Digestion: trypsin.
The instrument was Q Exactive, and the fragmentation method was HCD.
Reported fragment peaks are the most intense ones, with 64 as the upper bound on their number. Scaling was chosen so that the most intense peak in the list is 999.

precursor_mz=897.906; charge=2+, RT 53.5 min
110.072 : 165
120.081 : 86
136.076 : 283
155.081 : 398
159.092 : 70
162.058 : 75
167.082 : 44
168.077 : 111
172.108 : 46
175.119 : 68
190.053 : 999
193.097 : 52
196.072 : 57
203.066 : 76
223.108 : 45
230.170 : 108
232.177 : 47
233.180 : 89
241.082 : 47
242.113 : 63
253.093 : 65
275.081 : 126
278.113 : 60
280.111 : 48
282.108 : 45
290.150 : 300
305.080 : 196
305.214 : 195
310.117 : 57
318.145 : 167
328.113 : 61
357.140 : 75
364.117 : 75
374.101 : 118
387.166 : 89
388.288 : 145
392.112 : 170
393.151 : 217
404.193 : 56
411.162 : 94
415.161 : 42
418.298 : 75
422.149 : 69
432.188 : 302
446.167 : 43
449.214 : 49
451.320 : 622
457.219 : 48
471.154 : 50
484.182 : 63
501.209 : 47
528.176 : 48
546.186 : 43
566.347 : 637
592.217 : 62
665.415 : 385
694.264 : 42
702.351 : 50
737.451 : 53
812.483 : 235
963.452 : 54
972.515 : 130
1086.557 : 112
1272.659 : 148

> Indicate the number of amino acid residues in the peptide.
Number of residues: 12.

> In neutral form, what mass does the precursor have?
Subtract 1.00728 from the m/z and multiply the result by 2: 1793.797 Da.

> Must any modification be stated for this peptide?
Yes. Modification entry: acetylation on the N-terminus, oxidation on M1, carbamidomethylation on C8 and a TMTpro tag on K12.

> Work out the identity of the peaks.
451.320 is y1, 566.347 is y2, 665.415 is y3, 812.483 is y4, 972.515 is y5, 1086.557 is y6, 702.351 is y9++, 190.053 is b1, 305.080 is b2, 392.112 is b3, 546.186 is b5, 241.082 is b2-CH4SO, 328.113 is b3-CH4SO, 374.101 is b3-H2O, 471.154 is b4-H2O, 528.176 is b5-H2O, 162.058 is a1, 364.117 is a3, 155.081 is internal PG, 203.066 is internal DS, 242.113 is internal SPG, 275.081 is internal NC(cam), 278.113 is internal YN, 318.145 is internal PGY, 357.140 is internal DSPG, 422.149 is internal NC(cam)F, 432.188 is internal PGYN, 592.217 is internal PGYNC(cam), 120.081 is Imm-F, 136.076 is Imm-Y, 305.214 is cleaved tag

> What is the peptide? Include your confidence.
(ac)-M(ox)DSPGYNC(cam)FVDK(tmtpro)
Conf.: very high

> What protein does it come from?
TBC1 domain family member 24 (TBC1D24, Q9ULP9), residues 1 to 12.

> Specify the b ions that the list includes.
b1, b2, b3 and b5.

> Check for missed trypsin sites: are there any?
No, none.